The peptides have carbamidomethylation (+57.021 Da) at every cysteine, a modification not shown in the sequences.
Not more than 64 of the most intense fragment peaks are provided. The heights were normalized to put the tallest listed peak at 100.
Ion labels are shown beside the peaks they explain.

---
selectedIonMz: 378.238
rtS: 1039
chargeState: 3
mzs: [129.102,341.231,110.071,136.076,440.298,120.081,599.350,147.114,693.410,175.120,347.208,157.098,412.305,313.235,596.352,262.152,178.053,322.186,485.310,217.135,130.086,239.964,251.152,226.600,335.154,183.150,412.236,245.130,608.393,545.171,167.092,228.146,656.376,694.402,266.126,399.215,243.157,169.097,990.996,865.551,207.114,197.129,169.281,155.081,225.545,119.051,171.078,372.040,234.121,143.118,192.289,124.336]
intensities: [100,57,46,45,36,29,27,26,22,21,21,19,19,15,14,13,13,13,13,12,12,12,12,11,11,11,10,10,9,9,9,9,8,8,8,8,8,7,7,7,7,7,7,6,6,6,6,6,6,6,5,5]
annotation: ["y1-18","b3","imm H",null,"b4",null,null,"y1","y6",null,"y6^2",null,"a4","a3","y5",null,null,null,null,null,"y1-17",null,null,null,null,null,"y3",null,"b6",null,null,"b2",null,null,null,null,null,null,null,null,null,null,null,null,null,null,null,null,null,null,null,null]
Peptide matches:
  RAIVPALHQK | 99%
Modified residues: none
Calculated mass: 1131.6877 Da
Cleavages seen: 7 of 9
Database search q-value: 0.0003
Precursor neutral mass: 1131.692 Da

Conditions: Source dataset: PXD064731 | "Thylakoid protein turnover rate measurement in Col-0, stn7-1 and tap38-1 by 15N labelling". The sample originates from Arabidopsis thaliana. Experimental condition: strain: Col-0; genotype: wild type; treatment: 15N metabolic labelling. Digested with trypsin. Mass spectrometer: Orbitrap Exploris 240. Fragmentation method: HCD.